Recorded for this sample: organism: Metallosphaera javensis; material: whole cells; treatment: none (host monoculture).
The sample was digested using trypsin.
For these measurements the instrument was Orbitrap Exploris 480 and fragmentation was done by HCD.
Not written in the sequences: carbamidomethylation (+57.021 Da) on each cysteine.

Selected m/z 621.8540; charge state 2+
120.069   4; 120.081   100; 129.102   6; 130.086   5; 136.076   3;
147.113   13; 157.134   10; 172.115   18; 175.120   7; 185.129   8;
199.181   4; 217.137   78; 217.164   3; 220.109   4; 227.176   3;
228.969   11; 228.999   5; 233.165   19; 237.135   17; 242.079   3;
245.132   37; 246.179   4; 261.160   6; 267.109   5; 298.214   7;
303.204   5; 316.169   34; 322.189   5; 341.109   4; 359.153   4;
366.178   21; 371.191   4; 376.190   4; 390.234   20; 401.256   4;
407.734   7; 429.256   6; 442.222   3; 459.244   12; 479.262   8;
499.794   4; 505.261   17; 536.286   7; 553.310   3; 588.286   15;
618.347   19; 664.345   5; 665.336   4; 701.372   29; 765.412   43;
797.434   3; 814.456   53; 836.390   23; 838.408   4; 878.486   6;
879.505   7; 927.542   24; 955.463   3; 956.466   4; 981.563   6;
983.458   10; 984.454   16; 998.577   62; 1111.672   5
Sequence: MIAILLEHFR
Estimated probability: 99%
Mods: none; Calculated monoisotopic mass: 1241.6954 Da; Explained intensity: 59%; Backbone bonds with an ion: 9 of 9; Measured neutral mass: 1241.693 Da; Order taken from the database: none
Matched peaks:
120.069   4 ?; 120.081   100 F immonium; 129.102   6 ?; 130.086   5 ?; 136.076   3 ?;
147.113   13 ?; 157.134   10 internal IA-CO; 172.115   18 ?; 175.120   7 y1; 185.129   8 internal IA;
199.181   4 internal IL-CO; 217.137   78 a2; 217.164   3 ?; 220.109   4 ?; 227.176   3 internal IL;
228.969   11 ?; 228.999   5 ?; 233.165   19 ?; 237.135   17 ?; 242.079   3 ?;
245.132   37 b2; 246.179   4 ?; 261.160   6 ?; 267.109   5 internal EH; 298.214   7 internal IAI;
303.204   5 ?; 316.169   34 b3; 322.189   5 y2; 341.109   4 ?; 359.153   4 ?;
366.178   21 ?; 371.191   4 ?; 376.190   4 ?; 390.234   20 ?; 401.256   4 a4;
407.734   7 y6^2; 429.256   6 b4; 442.222   3 y3-NH3; 459.244   12 y3; 479.262   8 ?;
499.794   4 y8^2; 505.261   17 ?; 536.286   7 ?; 553.310   3 ?; 588.286   15 y4;
618.347   19 ?; 664.345   5 ?; 665.336   4 ?; 701.372   29 y5; 765.412   43 ?;
797.434   3 y6-NH3; 814.456   53 y6; 836.390   23 ?; 838.408   4 ?; 878.486   6 ?;
879.505   7 ?; 927.542   24 y7; 955.463   3 ?; 956.466   4 ?; 981.563   6 y8-NH3;
983.458   10 ?; 984.454   16 ?; 998.577   62 y8; 1111.672   5 y9